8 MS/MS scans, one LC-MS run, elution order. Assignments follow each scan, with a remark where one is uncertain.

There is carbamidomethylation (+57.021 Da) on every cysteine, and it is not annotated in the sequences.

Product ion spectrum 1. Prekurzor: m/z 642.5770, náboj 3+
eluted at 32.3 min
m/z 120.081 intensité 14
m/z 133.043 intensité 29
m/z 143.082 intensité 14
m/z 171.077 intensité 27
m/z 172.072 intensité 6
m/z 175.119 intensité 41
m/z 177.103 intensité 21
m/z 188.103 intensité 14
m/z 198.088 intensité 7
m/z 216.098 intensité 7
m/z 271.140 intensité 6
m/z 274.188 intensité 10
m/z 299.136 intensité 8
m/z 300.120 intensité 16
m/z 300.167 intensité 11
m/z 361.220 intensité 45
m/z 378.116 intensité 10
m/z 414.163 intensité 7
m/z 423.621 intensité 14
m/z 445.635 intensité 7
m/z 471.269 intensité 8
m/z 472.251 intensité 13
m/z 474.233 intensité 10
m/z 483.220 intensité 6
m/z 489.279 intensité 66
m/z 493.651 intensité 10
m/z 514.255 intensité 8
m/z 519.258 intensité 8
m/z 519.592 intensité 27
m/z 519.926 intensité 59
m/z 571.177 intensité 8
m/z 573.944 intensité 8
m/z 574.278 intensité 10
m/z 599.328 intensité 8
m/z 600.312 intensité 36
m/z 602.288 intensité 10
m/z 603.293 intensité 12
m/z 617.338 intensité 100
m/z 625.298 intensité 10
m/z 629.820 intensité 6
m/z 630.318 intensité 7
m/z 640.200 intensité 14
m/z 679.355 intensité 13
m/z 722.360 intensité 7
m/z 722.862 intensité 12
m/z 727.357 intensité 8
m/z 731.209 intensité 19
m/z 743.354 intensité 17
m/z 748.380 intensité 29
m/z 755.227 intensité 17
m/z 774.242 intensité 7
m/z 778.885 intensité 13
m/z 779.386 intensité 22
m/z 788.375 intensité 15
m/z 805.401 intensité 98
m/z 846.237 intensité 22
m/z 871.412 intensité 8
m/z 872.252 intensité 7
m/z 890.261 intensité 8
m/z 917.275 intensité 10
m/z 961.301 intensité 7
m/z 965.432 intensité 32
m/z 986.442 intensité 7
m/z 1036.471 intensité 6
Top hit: NTVM[Oxidation]ECDACGMQQSVR plus an aluminium ion in place of three protons (+23.958 Da), site not determined (90%)
Marked peaks:
imm(C(cam)) 133.043
y1+ 175.119
a2+ 188.103
b2-H2O+ 198.088
b2+ 216.098
y2+ 274.188
y5-H2O++ 300.167
y3+ 361.220
y4-H2O+ 471.269
y4-NH3+ 472.251
y8++ 483.220
y4+ 489.279
y5-H2O+ 599.328
y5-NH3+ 600.312
y5+ 617.338
y6+ 748.380
y7-NH3+ 788.375
y7+ 805.401
b7-H2O+ 872.252
b7+ 890.261
b8+ 961.301
y8+ 965.432
y9+ 1036.471

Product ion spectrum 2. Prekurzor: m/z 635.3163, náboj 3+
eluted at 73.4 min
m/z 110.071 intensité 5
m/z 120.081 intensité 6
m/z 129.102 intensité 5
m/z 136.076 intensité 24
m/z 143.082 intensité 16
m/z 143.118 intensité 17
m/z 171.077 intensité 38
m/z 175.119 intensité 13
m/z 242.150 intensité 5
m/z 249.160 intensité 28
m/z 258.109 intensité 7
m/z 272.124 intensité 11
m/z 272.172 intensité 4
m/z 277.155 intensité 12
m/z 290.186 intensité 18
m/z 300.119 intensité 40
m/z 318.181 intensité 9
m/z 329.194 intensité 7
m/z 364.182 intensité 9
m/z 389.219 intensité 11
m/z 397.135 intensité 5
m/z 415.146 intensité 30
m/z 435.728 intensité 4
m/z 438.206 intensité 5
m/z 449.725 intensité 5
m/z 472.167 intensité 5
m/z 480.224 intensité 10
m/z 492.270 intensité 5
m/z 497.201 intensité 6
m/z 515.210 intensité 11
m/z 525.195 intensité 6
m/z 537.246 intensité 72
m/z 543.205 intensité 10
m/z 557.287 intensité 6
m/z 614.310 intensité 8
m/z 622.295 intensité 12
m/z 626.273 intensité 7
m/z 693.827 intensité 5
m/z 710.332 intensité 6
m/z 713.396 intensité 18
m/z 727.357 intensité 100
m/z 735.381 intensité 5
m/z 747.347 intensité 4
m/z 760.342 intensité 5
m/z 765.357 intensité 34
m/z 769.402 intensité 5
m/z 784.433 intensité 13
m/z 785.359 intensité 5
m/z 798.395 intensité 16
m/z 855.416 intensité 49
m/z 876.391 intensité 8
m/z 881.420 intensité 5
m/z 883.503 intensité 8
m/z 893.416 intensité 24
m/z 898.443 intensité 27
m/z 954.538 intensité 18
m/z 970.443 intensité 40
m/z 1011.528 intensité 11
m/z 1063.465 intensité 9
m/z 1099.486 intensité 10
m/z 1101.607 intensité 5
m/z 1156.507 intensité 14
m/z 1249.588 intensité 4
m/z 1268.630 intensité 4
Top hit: LYLQHNEIQEVGSSMR (99%)
Marked peaks:
imm(H) 110.071
imm(Y) 136.076
y1+ 175.119
a2+ 249.160
b2+ 277.155
y8-H2O++ 438.206
b7++ 449.725
y4+ 480.224
y5+ 537.246
y12++ 693.827
y7-H2O+ 747.347
y7+ 765.357
b6+ 769.402
y8-NH3+ 876.391
b7-NH3+ 881.420
y8+ 893.416
b7+ 898.443
b8+ 1011.528
y11+ 1249.588
b10+ 1268.630

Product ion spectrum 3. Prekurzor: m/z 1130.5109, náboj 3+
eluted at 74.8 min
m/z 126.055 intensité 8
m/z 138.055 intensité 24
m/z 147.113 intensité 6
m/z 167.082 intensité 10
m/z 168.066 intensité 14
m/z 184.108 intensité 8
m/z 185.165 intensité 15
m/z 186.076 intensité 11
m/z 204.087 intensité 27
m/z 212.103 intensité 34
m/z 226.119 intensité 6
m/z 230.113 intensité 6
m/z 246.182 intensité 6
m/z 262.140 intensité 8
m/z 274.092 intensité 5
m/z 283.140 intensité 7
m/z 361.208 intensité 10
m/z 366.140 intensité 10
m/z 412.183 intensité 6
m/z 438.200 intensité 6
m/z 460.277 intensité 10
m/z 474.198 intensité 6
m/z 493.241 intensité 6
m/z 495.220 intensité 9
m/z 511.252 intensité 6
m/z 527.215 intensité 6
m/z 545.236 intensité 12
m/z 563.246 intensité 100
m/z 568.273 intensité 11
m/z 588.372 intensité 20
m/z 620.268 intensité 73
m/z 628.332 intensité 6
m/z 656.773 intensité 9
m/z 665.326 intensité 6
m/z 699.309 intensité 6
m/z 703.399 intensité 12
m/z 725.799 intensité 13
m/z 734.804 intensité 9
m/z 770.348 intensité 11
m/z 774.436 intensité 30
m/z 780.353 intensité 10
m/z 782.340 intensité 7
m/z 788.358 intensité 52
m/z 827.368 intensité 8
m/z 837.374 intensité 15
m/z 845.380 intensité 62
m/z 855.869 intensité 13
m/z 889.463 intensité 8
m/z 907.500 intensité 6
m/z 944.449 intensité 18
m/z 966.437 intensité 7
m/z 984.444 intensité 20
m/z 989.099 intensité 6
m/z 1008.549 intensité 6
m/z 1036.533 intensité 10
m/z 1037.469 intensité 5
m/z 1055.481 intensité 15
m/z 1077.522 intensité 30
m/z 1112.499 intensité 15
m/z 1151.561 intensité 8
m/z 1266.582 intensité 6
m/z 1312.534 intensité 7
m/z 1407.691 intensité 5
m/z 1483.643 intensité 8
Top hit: LVPNPGQ[Deamidated]EDADRDGVGDVCQDDFDADKVVDK (15%); LVPNPGQEDADR[Deamidated]DGVGDVCQDDFDADKVVDK (10%); LVPNPGQEDADRDGVGDVCQDDFDADKVVDK isolated at M+1 (5%); LVPN[Deamidated]PGQEDADRDGVGDVCQDDFDADKVVDK (5%); another sequence or form (65%)
Marked peaks, assuming the first:
y1+ 147.113
a2+ 185.165
y2+ 262.140
y3+ 361.208
y4+ 460.277
y5+ 588.372
y6+ 703.399
y7+ 774.436
y14++ 827.368
y8+ 889.463
y9+ 1036.533
y10+ 1151.561
y11+ 1266.582
y27++ 1483.643

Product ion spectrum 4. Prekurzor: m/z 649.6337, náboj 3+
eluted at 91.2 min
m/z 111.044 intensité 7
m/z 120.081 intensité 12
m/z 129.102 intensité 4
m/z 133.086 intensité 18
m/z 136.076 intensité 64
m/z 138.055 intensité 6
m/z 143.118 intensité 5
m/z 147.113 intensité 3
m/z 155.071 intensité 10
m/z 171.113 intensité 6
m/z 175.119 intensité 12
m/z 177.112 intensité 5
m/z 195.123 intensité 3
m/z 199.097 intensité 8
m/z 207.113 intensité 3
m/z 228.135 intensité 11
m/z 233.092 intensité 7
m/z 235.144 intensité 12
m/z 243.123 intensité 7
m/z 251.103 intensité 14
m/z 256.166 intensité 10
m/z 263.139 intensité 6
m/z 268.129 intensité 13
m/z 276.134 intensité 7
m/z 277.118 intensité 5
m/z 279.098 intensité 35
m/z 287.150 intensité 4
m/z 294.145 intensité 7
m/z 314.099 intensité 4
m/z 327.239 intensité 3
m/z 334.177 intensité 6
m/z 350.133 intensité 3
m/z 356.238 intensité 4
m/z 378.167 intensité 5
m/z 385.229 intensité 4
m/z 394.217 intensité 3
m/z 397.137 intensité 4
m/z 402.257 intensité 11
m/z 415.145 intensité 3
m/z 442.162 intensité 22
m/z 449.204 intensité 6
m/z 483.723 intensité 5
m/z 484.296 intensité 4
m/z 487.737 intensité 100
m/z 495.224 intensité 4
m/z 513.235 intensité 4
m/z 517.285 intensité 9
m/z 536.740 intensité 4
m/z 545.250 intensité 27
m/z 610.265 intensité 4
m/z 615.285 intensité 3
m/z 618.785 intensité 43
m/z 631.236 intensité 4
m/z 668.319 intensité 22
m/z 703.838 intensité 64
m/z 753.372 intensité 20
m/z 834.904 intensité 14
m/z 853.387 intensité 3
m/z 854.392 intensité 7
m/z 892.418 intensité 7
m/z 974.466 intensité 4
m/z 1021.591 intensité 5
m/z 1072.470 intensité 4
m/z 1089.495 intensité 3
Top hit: YDYVAVFN[Deamidated]GGEVN[Deamidated]DARR (99%)
Marked peaks:
imm(F) 120.081
imm(Y) 136.076
VA-CO internal 143.118
VA internal 171.113
y1+ 175.119
YV-CO internal 235.144
a2+ 251.103
YV internal 263.139
b2+ 279.098
YVA internal 334.177
DYV internal 378.167
y3-NH3+ 385.229
y3+ 402.257
b3+ 442.162
DYVA internal 449.204
y9++ 487.737
y4+ 517.285
y10-NH3++ 536.740
y10++ 545.250
y5-NH3+ 615.285
y11++ 618.785
y12++ 668.319
y13++ 703.838
y14++ 753.372
y15++ 834.904
y16++ 892.418
y9+ 974.466
y10-NH3+ 1072.470
y10+ 1089.495

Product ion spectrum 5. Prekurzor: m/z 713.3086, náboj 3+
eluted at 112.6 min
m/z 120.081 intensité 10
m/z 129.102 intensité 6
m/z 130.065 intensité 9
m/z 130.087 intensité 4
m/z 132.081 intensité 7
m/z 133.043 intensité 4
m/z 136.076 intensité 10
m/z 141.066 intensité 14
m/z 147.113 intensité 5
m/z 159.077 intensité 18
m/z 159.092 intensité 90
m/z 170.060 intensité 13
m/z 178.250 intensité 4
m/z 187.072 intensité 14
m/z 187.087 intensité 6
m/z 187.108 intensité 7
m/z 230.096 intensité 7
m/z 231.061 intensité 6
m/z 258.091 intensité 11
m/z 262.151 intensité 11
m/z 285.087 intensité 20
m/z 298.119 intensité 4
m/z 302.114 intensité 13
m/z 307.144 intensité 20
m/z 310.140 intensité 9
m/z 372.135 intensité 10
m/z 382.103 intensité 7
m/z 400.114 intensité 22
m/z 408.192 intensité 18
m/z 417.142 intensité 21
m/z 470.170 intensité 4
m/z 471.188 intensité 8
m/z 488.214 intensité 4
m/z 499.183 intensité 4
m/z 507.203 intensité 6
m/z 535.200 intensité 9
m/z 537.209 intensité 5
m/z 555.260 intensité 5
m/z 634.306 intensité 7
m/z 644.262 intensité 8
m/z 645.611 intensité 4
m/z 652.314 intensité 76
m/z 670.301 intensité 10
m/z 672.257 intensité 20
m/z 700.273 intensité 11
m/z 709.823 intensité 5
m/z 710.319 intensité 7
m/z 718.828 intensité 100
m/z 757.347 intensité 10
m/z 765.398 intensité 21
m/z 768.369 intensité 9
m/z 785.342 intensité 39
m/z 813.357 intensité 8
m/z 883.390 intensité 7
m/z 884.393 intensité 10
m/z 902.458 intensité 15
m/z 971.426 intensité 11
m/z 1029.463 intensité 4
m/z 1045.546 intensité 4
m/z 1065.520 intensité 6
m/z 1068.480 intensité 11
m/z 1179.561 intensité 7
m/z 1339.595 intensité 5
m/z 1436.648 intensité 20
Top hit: GEWN[Deamidated]DVPCNYHLPFTCK (95%)
Marked peaks:
imm(F) 120.081
y1-H2O+ 129.102
y1-NH3+ 130.087
imm(C(cam)) 133.043
imm(Y) 136.076
y1+ 147.113
a2+ 159.077
imm(W) 159.092
b2+ 187.072
PC-CO internal 230.096
N[Deamidated]D internal 231.061
PC internal 258.091
WN[Deamidated] internal 302.114
y2+ 307.144
PCN internal 372.135
y3+ 408.192
WN[Deamidated]D internal 417.142
b4-H2O+ 470.170
PCNY internal 535.200
y4+ 555.260
y5-H2O+ 634.306
y5+ 652.314
y10++ 670.301
PCNYH internal 672.257
y11-H2O++ 709.823
y11-NH3++ 710.319
y11++ 718.828
y6+ 765.398
y12++ 768.369
PCNYHL internal 785.342
y14++ 883.390
y7+ 902.458
y8+ 1065.520
y9+ 1179.561
y10+ 1339.595
y11+ 1436.648

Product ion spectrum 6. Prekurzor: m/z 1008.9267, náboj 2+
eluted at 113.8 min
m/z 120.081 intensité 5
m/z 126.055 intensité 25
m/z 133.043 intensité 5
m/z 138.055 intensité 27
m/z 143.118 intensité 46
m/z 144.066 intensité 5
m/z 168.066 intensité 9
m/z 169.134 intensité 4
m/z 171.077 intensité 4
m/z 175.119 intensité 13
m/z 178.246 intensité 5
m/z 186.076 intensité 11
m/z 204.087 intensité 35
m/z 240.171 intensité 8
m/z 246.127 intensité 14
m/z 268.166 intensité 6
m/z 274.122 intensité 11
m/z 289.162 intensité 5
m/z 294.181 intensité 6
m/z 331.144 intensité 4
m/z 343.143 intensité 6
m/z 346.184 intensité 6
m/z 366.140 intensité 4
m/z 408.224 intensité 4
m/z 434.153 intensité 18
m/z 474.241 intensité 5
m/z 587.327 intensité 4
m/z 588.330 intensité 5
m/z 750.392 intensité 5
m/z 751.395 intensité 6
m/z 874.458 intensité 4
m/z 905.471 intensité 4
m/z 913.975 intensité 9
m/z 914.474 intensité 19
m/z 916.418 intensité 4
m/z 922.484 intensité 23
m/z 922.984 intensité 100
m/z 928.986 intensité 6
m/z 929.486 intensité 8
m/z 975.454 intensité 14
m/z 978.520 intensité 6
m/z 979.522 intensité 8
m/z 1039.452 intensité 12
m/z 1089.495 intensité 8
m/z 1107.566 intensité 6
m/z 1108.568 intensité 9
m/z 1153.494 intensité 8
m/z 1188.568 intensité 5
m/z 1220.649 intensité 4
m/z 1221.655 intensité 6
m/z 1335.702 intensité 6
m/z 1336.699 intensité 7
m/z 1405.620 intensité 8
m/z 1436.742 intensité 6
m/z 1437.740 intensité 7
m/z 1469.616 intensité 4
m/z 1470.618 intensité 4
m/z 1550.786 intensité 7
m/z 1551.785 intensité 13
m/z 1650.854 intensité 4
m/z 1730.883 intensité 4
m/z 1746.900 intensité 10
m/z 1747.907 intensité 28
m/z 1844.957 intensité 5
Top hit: CLCLGCVNPFTM[Oxidation]QEDR isolated at M+1 (70%); CLCLGCVNP[Oxidation]FTMQEDR isolated at M+1 (5%); another sequence or form (25%)
Marked peaks, assuming the first:
imm(F) 120.081
a1+ 133.043
y1+ 175.119
a2+ 246.127
b2+ 274.122
b3+ 434.153
y8-CH4SO+ 975.454
y8+ 1039.452
y9-CH4SO+ 1089.495
y9+ 1153.494
y10-CH4SO+ 1188.568
y12-CH4SO+ 1405.620
b12+ 1469.616
b12+ iso1 1470.618

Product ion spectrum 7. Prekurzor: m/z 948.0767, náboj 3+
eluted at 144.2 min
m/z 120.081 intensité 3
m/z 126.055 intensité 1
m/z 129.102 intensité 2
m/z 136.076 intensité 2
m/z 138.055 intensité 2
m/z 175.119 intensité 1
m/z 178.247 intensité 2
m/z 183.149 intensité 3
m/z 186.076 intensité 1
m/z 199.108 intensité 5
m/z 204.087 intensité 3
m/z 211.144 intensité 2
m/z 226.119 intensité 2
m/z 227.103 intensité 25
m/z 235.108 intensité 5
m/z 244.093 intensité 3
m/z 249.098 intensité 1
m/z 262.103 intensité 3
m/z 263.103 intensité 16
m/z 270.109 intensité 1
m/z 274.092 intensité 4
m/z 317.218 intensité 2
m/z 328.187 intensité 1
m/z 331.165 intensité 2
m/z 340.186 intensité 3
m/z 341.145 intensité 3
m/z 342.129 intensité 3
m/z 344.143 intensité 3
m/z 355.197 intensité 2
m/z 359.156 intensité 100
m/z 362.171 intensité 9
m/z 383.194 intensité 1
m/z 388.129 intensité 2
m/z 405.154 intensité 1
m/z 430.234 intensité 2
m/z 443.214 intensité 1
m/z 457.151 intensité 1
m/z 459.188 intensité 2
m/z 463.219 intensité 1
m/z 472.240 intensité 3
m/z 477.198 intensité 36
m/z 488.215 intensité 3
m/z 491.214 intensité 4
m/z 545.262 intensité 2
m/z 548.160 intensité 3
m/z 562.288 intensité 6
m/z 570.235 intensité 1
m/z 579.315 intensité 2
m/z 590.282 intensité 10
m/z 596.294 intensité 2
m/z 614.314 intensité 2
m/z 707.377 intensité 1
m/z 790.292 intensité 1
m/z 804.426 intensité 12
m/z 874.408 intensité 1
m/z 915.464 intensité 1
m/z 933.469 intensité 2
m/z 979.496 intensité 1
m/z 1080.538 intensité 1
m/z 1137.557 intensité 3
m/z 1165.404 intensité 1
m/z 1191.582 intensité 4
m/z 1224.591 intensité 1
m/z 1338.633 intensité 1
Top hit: [Formyl]-NMNCIEM[Oxidation]GGNPLENSGFEPGAFDGLK (40%); another sequence or form (60%)
Marked peaks:
imm(F) 120.081
y1-H2O+ 129.102
y3+ 317.218
b3+ 388.129
b4+ 548.160
y5-NH3+ 562.288
y5+ 579.315
y7+ 707.377
b6+ 790.292
y8+ 804.426
y9-H2O+ 915.464
y9+ 933.469
y10+ 1080.538
y11+ 1137.557
b10+ 1165.404
y12+ 1224.591
y13+ 1338.633

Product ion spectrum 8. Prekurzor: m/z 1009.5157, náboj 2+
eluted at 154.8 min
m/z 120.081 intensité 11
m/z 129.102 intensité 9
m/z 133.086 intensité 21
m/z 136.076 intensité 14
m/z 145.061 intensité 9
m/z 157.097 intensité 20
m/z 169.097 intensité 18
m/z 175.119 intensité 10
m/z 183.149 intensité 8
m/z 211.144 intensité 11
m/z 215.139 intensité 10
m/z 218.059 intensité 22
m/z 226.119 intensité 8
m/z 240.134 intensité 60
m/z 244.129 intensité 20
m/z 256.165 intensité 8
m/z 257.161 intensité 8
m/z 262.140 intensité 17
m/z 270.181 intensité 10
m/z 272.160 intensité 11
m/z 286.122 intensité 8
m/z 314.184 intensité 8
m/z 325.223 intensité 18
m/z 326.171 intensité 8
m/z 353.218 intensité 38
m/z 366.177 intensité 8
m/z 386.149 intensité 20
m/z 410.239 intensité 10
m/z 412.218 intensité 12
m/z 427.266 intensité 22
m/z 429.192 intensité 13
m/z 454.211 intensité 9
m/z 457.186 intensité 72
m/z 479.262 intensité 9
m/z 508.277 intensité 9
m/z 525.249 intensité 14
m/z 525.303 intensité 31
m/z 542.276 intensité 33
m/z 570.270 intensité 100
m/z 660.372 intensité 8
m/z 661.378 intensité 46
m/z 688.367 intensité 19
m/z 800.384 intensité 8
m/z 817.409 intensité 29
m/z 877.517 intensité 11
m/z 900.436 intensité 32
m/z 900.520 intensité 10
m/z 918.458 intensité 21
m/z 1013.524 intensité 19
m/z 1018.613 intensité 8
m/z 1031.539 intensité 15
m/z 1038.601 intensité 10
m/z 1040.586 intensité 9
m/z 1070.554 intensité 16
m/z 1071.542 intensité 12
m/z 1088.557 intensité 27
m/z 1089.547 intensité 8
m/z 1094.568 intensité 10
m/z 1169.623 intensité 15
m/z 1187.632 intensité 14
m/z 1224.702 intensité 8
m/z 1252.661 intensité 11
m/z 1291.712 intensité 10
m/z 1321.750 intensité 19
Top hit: GCPAALPLSNLYETLGVVGS (85%); another sequence or form (15%)
Marked peaks:
imm(Y) 136.076
y2-H2O+ 145.061
b2+ 218.059
PAA internal 240.134
y3-H2O+ 244.129
AAL internal 256.165
y3+ 262.140
LGV internal 270.181
TLG internal 272.160
PAAL internal 353.218
b4+ 386.149
PLSN internal 412.218
a5+ 429.192
b5+ 457.186
PLSNL internal 525.303
a6+ 542.276
b6+ 570.270
PLSNLY internal 688.367
b11+ 1094.568

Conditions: Sample: Homo sapiens. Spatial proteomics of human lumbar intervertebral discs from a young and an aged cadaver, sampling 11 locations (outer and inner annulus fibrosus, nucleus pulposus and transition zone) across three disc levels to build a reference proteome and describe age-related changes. Sample conditions: material: intervertebral disc; extract: 4M guanidine hydrochloride extract, tryptic peptides; fraction: high pH reversed-phase fraction 2. The digesting enzyme was trypsin. For these measurements the instrument was Orbitrap Fusion Lumos and fragmentation was done by HCD.